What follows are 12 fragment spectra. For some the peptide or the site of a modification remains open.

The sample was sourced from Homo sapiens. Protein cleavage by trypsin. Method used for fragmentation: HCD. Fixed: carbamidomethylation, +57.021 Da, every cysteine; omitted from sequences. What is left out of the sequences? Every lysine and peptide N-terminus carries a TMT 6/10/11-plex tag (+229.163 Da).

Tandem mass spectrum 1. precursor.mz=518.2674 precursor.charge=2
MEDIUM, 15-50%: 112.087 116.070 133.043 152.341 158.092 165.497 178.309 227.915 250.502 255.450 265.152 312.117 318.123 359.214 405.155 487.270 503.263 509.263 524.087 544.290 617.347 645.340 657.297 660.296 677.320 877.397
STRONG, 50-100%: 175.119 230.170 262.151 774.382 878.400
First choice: EQGTESR
Match confidence: fairly confident, 85%
Competing matches: none
Modifications: only the fixed ones
Formula: C38[13C]4H71N12[15N]O17
Error: +0.7 ppm
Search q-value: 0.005
Source protein: Lamina-associated polypeptide 2, isoform alpha (TMPO, P42166)
Residues the ladder does not order: none
Matched peaks: 262.151 is y2; 774.382 is b5; 230.170 is intact tag; 175.119 is y1; 158.092 is y1-NH3; 645.340 is b4; 359.214 is b1; 677.320 is y6; 544.290 is b3; 509.263 is p-H2O²⁺; 617.347 is a4; 660.296 is y6-NH3; 112.087 is R-NH3 immonium; 487.270 is b2

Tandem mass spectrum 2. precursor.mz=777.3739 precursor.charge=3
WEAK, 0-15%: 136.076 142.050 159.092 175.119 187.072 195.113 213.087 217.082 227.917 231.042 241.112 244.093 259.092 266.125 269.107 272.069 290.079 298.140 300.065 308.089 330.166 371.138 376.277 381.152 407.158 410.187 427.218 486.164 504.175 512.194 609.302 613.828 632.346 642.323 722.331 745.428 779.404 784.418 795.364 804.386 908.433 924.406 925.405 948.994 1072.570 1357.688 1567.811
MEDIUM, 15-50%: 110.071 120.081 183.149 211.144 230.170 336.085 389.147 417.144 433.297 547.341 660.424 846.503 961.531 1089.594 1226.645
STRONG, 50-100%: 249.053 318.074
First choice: no reliable match

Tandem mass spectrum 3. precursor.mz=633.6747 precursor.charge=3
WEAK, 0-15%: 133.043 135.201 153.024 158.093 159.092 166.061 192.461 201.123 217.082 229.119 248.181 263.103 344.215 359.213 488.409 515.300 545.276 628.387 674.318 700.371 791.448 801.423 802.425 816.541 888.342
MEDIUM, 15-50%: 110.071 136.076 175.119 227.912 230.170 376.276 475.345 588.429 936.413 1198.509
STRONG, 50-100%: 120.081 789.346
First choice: EADEDFFDILVK
Match confidence: confident, 99%
Competing matches: none
Modifications: only the fixed ones
Formula: C82[13C]8H137N15[15N]2O27
Error: -3.0 ppm
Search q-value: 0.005
Source protein: G-protein-signaling modulator 2 (GPSM2, P81274)
Residues the ladder does not order: A2-D3
Matched peaks: 120.081 is F immonium; 789.346 is b5; 475.345 is y2; 376.276 is y1; 588.429 is y3; 1198.509 is b8; 936.413 is b6; 230.170 is intact tag; 545.276 is b3; 229.119 is internal DI; 201.123 is internal DI-CO; 359.213 is b1; 263.103 is internal DF; 816.541 is y5; 674.318 is b4

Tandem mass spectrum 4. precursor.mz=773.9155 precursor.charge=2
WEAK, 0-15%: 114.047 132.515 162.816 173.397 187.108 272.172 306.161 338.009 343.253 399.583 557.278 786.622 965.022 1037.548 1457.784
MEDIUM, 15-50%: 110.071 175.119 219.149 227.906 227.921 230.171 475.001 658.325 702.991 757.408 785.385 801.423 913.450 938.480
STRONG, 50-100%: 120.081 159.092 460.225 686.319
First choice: none found

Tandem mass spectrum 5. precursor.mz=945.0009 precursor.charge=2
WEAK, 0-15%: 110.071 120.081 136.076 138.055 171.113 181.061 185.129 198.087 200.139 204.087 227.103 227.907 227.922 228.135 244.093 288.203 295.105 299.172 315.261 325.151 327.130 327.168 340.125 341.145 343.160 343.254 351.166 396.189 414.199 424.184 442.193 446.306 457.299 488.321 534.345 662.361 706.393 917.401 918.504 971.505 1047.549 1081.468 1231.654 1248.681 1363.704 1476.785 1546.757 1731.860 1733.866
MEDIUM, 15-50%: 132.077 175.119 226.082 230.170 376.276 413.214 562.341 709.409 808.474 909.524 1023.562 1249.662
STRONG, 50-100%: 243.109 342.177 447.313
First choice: INQQEEPGFEVITR
Match confidence: leaning, 75%
Competing matches: none
Matched peaks: 230.170 is intact tag; 175.119 is y1; 918.504 is y8; 971.505 is b6; 343.254 is b1; 315.261 is a1; 120.081 is F immonium; 457.299 is b2; 1546.757 is y13; 1047.549 is y9; 488.321 is y4

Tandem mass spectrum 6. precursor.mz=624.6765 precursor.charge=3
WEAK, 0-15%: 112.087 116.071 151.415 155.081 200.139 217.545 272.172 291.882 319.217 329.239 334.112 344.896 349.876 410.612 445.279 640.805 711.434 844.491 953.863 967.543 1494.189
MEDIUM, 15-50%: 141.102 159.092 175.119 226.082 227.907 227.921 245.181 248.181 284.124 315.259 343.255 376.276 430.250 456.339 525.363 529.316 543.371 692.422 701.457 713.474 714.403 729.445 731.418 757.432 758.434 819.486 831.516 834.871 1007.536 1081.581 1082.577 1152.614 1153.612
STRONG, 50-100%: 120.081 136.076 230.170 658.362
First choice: no peptide assigned

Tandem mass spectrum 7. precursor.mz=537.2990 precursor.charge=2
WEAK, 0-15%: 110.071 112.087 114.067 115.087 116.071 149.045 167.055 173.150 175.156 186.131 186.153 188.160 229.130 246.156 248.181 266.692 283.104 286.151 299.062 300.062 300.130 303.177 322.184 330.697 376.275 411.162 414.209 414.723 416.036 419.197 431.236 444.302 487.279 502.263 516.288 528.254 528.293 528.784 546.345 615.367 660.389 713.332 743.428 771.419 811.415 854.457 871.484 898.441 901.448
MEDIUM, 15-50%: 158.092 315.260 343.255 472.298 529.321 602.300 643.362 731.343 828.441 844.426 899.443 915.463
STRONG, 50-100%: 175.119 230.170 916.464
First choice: unknown

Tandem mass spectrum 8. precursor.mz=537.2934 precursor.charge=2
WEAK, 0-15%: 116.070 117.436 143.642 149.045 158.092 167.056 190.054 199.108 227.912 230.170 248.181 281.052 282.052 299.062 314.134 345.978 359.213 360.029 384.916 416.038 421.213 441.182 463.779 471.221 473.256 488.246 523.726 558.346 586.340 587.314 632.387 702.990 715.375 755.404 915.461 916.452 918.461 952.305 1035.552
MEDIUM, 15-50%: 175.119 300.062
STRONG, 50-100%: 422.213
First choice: unidentified

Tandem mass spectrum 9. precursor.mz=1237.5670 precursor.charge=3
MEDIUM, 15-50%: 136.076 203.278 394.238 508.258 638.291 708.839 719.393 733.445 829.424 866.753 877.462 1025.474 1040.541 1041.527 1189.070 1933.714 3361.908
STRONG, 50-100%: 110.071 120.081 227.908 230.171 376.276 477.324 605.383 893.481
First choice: no confident match

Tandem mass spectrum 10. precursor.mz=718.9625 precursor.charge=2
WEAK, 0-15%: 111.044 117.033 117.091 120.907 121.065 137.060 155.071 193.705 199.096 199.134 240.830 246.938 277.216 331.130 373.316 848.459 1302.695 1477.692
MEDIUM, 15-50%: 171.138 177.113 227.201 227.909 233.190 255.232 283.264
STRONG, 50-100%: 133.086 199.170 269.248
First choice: not identified

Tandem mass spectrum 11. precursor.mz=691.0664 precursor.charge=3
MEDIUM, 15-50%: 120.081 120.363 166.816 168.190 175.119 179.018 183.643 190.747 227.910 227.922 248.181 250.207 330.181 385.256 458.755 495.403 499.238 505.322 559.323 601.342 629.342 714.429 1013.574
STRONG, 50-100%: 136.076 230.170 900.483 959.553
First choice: LEEIADLVTSVLSSPIR
Match confidence: confident, 98%
Competing matches: none
Modifications: only the fixed ones
Formula: C89[13C]4H160N21[15N]O30
Error: -0.1 ppm
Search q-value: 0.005
Source protein: Serine/threonine-protein phosphatase 4 regulatory subunit 3B (PPP4R3B, Q5MIZ7)
Residues the ladder does not order: L1-E3, A5-D6, T9-L12, P15-I16
Matched peaks: 900.483 is b6; 230.170 is intact tag; 959.553 is y9; 1013.574 is b7; 601.342 is b3; 714.429 is b4; 175.119 is y1; 559.323 is y5; 385.256 is y3

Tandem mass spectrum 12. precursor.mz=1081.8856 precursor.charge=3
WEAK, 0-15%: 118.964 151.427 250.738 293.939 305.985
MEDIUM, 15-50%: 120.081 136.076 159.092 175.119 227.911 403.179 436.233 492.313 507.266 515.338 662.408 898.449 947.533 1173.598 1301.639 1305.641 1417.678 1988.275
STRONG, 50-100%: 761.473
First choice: no peptide assigned